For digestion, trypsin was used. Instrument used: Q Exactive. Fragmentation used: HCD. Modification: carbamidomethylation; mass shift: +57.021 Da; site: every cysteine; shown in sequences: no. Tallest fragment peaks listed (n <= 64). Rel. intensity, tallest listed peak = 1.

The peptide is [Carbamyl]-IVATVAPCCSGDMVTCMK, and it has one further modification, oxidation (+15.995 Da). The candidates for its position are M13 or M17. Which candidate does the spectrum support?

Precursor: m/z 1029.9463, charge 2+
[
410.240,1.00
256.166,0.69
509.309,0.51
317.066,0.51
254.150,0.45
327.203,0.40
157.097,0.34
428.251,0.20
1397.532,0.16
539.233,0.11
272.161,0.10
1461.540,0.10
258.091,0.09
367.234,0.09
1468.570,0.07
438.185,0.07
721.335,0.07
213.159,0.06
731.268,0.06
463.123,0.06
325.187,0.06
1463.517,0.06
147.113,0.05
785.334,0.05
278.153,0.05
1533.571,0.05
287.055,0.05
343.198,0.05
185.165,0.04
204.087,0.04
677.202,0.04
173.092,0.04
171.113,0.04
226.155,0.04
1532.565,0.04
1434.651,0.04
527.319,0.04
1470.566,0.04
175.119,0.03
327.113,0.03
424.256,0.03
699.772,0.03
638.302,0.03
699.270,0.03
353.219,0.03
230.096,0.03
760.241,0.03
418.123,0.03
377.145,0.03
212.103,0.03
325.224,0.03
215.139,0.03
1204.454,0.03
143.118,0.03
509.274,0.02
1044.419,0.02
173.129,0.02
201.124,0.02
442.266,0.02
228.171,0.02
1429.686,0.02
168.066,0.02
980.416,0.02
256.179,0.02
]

The evidence from y2 at 278.153, y3 at 438.185 and y4 at 539.233 fits M13 and not M17. The peptide is [Carbamyl]-IVATVAPCCSGDM[Oxidation]VTCMK; the site is M13.

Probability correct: 0.90
Assignments:
410.24 → b4-H2O
256.17 → b2
509.31 → b5-H2O
254.15 → int. VAT-H2O
327.20 → b3
157.10 → b1
428.25 → b4
1397.53 → y12-CH4SO
539.23 → y4
272.16 → int. VAT
1461.54 → y12
258.09 → int. PC
1468.57 → y13-CH4SO
438.19 → y3
721.34 → y6-CH4SO
731.27 → y12^2
147.11 → y1
785.33 → y6
278.15 → y2
1533.57 → y13 isotope
343.20 → int. ATVA
677.20 → int. PCCSGD
173.09 → int. AT
171.11 → int. VA
1532.57 → y13
527.32 → b5
699.77 → y12-CH4SO^2 isotope
638.30 → y5
699.27 → y12-CH4SO^2
230.10 → int. PC-CO
418.12 → int. PCC
1204.45 → y10
143.12 → int. VA-CO
1044.42 → y9
173.13 → int. TV-CO
201.12 → int. TV
228.17 → a2
980.42 → y9-CH4SO